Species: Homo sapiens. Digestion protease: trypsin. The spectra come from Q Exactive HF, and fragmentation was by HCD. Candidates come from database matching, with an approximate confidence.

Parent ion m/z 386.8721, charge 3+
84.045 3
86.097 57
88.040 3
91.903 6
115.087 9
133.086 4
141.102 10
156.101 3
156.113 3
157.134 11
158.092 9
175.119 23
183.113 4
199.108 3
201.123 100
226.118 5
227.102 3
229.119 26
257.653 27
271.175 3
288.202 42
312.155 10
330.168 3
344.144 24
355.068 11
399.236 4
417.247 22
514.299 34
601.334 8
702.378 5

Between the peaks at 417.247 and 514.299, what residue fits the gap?
The peaks are 97.052 apart, matching proline (P) with residue mass 97.053.

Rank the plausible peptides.
DLDITSPELR
Confidence in the match: 99%
Also possible: none in contention

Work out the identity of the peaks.
84.045 [immonium E-H2O] | 86.097 [immonium L/I] | 88.040 [a1] | 158.092 [y1-NH3] | 175.119 [y1] | 199.108 [internal PE-CO] | 201.123 [a2] | 227.102 [internal PE] | 229.119 [b2] | 257.653 [y4^2] | 271.175 [y2-NH3] | 288.202 [y2] | 312.155 [internal DIT-H2O] | 330.168 [internal DIT] | 344.144 [b3] | 399.236 [y3-H2O] | 417.247 [y3] | 514.299 [y4] | 601.334 [y5] | 702.378 [y6]

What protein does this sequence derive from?
E3 ubiquitin-protein ligase TRIM21 (TRIM21, P19474), residues 261 to 270.

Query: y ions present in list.
y1, y2, y3, y4, y5 and y6.

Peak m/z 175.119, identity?
m/z 175.119 = y1; the last residue (R), charge 1+.